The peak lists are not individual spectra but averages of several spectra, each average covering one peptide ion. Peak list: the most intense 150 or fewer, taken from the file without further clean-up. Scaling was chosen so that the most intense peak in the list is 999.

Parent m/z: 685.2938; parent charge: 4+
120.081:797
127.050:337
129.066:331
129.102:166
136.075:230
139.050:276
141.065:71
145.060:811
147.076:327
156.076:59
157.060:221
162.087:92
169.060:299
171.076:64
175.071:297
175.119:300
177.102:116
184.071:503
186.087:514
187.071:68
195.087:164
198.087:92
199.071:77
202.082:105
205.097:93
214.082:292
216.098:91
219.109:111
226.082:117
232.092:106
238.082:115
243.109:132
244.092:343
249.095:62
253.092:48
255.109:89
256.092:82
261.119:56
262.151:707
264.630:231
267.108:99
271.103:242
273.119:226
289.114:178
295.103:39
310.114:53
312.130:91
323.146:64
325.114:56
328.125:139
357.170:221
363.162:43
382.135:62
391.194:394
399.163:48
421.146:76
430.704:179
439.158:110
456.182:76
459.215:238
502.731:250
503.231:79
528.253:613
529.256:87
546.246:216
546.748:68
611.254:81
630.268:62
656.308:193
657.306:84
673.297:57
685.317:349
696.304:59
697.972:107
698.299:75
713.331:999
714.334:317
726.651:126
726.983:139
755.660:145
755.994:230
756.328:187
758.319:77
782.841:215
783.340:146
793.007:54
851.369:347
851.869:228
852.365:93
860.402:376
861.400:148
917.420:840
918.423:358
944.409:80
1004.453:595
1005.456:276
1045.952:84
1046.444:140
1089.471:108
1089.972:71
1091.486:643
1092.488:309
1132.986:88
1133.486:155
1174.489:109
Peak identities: 175.119 (y1) | 262.151 (y2) | 391.194 (y3) | 528.253 (y4) | 264.630 (y4 2+) | 656.308 (y5) | 713.331 (y6) | 357.170 (y6 2+) | 860.402 (y7) | 430.704 (y7 2+) | 917.420 (y8) | 459.215 (y8 2+) | 1004.453 (y9) | 502.731 (y9 2+) | 1091.486 (y10) | 546.246 (y10 2+) | 782.841 (y16 2+) | 851.369 (y17 2+) | 1045.952 (y21 2+) | 1089.471 (y22 2+) | 726.651 (y22 3+) | 1132.986 (y23 2+) | 755.660 (y23 3+) | 145.060 (b2) | 202.082 (b3) | 289.114 (b4) | 1174.489 (b13) | 696.304 (y6-NH3) | 673.297 (y13-H2O 2+) | 127.050 (b2-H2O) | 184.071 (b3-H2O) | 271.103 (b4-H2O) | 328.125 (b5-H2O) | 456.182 (b6-H2O) | 261.119 (a4) | 147.076 (int. SS-CO) | 157.060 (int. SS-H2O) | 175.071 (int. SS) | 177.102 (int. GF-CO) | 186.087 (int. GQ) | 195.087 (int. HG) | 198.087 (int. QS-H2O) | 205.097 (int. GF) | 214.082 (int. SGS-H2O) | 216.098 (int. QS) | 232.092 (int. SGS) | 249.095 (int. HE-H2O) | 255.109 (int. SGQ-H2O) | 267.108 (int. HE) | 273.119 (int. SGQ) | 323.146 (int. GQH) | 120.081 (imm. F) | 503.231 (y9 2+ iso1) | 529.256 (y4 iso1) | 546.748 (y10 2+ iso1) | 657.306 (y5 iso1) | 714.334 (y6 iso1) | 726.983 (y22 3+ iso1) | 755.994 (y23 3+ iso1) | 756.328 (y23 3+ iso2) | 783.340 (y16 2+ iso1) | 851.869 (y17 2+ iso1) | 852.365 (y17 2+ iso2) | 861.400 (y7 iso1) | 918.423 (y8 iso1) | 1005.456 (y9 iso1) | 1046.444 (y21 2+ iso1) | 1089.972 (y22 2+ iso1) | 1092.488 (y10 iso1) | 1133.486 (y23 2+ iso1)
First choice: GSGSGQSSGFGQHGSGSGQSSGFGQHESR (99%)
PTMs: none | Calculated mass: 2737.1461 Da | Share of listed intensity explained: 81% | Species: Homo sapiens | Stretches of unproven order: G1-S2, G5-Q6, G9-Q12, G14-Q19

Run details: The specimen is from Homo sapiens. Fragmentation technique: HCD.